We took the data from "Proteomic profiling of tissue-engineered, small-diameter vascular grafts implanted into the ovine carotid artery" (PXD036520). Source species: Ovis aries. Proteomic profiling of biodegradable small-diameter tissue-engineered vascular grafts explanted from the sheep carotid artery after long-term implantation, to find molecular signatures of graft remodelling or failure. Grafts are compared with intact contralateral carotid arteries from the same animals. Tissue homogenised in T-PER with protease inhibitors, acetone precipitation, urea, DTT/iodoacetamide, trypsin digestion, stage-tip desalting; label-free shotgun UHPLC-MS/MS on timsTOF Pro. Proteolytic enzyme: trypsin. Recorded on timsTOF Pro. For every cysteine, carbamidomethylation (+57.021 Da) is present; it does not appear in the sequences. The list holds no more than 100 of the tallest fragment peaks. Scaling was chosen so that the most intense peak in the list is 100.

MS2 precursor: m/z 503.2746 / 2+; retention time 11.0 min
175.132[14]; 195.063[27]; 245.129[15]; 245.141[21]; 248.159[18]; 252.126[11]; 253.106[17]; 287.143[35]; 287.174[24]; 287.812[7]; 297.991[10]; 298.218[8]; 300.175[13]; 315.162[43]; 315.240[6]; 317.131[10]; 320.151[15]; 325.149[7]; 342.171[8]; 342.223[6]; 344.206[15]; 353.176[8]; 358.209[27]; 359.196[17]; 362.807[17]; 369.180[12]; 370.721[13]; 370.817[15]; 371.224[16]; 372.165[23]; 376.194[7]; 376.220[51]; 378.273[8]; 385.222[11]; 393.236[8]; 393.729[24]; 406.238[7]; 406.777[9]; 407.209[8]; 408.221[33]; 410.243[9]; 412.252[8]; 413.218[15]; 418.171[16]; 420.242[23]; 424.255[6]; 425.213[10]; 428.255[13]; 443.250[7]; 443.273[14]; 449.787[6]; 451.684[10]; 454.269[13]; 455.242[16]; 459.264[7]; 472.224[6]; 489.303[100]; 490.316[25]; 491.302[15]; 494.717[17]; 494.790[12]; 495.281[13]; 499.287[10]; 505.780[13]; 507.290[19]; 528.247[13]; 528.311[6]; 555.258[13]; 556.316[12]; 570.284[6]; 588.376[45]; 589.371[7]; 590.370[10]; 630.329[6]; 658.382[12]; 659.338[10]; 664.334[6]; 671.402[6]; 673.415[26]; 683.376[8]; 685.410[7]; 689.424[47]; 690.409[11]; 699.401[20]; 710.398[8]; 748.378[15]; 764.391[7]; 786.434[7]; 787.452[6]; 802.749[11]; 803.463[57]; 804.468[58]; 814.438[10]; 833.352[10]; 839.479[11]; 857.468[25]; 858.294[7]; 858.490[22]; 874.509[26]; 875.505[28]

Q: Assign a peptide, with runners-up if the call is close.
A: MANTVIQTK
Estimated probability: 99%

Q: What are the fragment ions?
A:
* 248.159 = y2
* 317.131 = b3
* 358.209 = y3-18
* 359.196 = y3-17
* 376.220 = y3
* 393.236 = y7-18^2
* 418.171 = b4
* 428.255 = int NTVI
* 489.303 = y4
* 588.376 = y5
* 630.329 = b6
* 671.402 = y6-18
* 689.424 = y6
* 786.434 = y7-17
* 803.463 = y7
* 804.468 = y7 iso1
* 857.468 = y8-17
* 874.509 = y8
* 875.505 = y8 iso1

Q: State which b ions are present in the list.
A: b3, b4 and b6.